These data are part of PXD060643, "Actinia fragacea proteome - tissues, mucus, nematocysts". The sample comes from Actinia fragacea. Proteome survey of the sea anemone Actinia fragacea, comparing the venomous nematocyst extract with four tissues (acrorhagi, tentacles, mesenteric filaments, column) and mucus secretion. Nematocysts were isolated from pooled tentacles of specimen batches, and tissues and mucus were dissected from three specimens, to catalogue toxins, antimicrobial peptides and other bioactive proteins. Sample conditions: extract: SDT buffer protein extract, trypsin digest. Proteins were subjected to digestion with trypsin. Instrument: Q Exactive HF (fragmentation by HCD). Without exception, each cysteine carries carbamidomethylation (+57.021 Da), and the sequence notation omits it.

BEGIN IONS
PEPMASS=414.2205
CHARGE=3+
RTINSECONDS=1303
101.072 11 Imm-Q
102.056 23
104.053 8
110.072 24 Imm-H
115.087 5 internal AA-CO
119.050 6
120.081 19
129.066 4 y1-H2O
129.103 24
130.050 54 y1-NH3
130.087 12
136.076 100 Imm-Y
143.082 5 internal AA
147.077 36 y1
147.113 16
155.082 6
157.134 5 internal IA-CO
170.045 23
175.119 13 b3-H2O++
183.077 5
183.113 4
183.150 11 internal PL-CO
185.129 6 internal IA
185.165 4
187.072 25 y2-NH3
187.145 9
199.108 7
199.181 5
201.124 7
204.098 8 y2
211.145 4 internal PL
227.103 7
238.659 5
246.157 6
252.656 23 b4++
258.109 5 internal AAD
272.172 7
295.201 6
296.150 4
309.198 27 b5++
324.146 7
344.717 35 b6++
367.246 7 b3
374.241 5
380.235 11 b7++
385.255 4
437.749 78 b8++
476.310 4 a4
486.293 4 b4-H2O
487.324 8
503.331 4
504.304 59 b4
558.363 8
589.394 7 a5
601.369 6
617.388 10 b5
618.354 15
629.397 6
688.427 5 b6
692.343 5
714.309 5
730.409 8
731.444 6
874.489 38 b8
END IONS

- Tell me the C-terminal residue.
  Q, that is, glutamine.

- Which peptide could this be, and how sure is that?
  RPLHIAADYGQ (prob. 99%)

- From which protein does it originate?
  Myotrophin-like (LOC116286781, A0A6P8GY91, Actinia tenebrosa), residues 37 to 47.

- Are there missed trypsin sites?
  Zero missed sites.

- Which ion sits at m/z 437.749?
  Identity of m/z 437.749: b8++ - the first 8 residues (RPLHIAAD), charge 2+.